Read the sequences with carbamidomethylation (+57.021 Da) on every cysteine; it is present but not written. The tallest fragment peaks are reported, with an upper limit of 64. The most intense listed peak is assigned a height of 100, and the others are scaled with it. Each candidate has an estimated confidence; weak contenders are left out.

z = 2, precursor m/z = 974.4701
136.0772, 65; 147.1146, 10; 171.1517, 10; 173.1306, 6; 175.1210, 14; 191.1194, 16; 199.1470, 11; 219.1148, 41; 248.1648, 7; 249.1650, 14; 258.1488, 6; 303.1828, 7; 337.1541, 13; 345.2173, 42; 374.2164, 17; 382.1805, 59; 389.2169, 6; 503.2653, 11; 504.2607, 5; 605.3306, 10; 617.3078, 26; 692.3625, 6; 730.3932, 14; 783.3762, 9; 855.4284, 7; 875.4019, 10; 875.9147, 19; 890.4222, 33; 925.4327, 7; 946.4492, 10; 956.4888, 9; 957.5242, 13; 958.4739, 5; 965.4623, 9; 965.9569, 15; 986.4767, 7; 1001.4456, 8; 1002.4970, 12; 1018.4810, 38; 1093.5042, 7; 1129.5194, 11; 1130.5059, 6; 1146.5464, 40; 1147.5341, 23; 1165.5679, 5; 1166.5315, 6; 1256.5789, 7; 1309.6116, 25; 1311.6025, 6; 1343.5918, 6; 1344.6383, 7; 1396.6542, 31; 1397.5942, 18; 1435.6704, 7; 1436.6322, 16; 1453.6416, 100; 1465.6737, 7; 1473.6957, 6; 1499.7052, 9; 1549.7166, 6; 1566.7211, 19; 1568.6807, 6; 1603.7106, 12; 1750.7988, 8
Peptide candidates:
#1 AFYIGSYQQCINEAQR - 0.99
Modified residues: only the fixed ones
Calculated mass: 1946.8945 Da
Cleavages seen: 14 of 15
Organism: Homo sapiens
Stretches of unproven order: A1-F2
Fragment assignments: 175.12 is y1 | 303.18 is y2 | 374.22 is y3 | 503.27 is y4 | 617.31 is y5 | 730.39 is y6 | 890.42 is y7 | 1018.48 is y8 | 1146.55 is y9 | 1309.61 is y10 | 1396.65 is y11 | 1453.64 is y12 | 1566.72 is y13 | 219.11 is b2 | 382.18 is b3 | 1001.45 is y8-NH3 | 1129.52 is y9-NH3 | 1435.67 is y12-H2O | 1436.63 is y12-NH3 | 1549.72 is y13-NH3 | 191.12 is a2 | 965.46 is p-H2O++ | 965.96 is p-NH3++ | 258.15 is IGS internal | 136.08 is immonium Y

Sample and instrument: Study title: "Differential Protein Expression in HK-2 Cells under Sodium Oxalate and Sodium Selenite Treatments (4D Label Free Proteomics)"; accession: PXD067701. Sample source (organism): Homo sapiens. The sample: strain: HK-2; material: cells. Proteolysis was carried out with trypsin. Instrument: Q Exactive (fragmentation by HCD).